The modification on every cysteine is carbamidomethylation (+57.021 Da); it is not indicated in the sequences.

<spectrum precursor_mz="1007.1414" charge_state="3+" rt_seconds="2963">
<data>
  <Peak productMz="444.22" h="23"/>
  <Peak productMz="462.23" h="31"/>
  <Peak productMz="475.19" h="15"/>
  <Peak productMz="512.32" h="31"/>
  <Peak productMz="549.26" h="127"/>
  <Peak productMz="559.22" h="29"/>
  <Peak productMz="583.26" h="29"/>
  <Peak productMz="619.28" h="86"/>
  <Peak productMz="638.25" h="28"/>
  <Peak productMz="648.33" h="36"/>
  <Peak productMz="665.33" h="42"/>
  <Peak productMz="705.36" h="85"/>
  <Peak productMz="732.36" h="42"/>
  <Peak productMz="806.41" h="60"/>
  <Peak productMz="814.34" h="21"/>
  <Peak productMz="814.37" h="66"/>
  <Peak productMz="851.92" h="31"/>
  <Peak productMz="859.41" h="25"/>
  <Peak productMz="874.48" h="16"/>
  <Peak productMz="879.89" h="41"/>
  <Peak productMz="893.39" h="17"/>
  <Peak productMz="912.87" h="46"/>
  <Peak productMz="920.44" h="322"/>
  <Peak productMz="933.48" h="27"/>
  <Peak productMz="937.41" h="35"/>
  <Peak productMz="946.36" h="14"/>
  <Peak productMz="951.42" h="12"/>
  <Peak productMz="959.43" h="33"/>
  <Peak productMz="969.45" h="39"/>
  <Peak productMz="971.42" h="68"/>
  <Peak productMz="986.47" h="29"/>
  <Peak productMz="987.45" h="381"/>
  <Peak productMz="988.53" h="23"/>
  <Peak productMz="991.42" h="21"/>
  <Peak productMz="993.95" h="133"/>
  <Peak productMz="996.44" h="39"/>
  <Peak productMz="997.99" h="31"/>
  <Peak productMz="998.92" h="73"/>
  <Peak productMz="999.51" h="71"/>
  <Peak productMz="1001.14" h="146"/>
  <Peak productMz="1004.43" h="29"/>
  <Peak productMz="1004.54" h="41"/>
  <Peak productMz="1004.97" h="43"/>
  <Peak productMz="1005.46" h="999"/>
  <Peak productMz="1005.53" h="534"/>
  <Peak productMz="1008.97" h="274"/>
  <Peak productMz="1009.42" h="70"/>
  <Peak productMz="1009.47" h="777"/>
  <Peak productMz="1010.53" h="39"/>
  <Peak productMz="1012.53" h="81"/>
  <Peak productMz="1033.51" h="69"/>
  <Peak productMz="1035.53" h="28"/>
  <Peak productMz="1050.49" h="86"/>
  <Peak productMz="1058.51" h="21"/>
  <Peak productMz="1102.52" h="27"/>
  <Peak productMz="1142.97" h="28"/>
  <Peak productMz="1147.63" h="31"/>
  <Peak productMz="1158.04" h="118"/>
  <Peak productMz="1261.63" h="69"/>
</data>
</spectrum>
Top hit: VAMQQSATDHATGTIDMDLINTGVSASER [probable]
Chemical formula: C122H203N37O48S2; Calculated monoisotopic mass: 3018.4023 Da; Intensity explained: 25%; Cleavages seen: 10 of 28; Residues whose order the peaks leave open: V1-D16, A26-R29
Identified fragments: y4-H2O (444.22) | y4 (462.23) | internal IDMD (475.19) | y5 (549.26) | y6 (648.33) | y7 (705.36) | y8 (806.41) | b16++ (814.37) | b17++ (879.89) | y9 (920.44) | b18++ (937.41) | b19++ (993.95) | parent-H2O+++ (1001.14) | y10 (1033.51) | b20++ (1050.49) | b22++ (1158.04) | y12 (1261.63)

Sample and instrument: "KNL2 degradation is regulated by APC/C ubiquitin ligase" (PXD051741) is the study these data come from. Taxonomy: Arabidopsis thaliana. Experimental condition: extract: IgG bead affinity purification, in-gel tryptic digest. Enzyme: trypsin. Acquisition instrument: maXis.